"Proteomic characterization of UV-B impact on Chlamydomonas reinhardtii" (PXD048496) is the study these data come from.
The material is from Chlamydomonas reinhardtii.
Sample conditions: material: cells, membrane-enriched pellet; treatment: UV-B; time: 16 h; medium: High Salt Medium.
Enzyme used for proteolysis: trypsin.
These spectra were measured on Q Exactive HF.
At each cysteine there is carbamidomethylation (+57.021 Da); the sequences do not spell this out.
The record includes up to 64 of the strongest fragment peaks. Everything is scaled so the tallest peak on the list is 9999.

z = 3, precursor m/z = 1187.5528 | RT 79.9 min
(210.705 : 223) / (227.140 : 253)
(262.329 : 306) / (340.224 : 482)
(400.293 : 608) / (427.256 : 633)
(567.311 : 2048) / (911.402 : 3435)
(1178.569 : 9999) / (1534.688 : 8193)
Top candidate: [+27.9949]-VVLSSAAQCPAAQATCGAPASPVCPAVYLDCQGR (40%)
Neutral mass: 3559.637 Da
Fragment annotation:
(210.705 : 223) ? / (227.140 : 253) b2
(262.329 : 306) ? / (340.224 : 482) b3
(400.293 : 608) ? / (427.256 : 633) b4
(567.311 : 2048) b6-H2O / (911.402 : 3435) y7
(1178.569 : 9999) y10 / (1534.688 : 8193) ?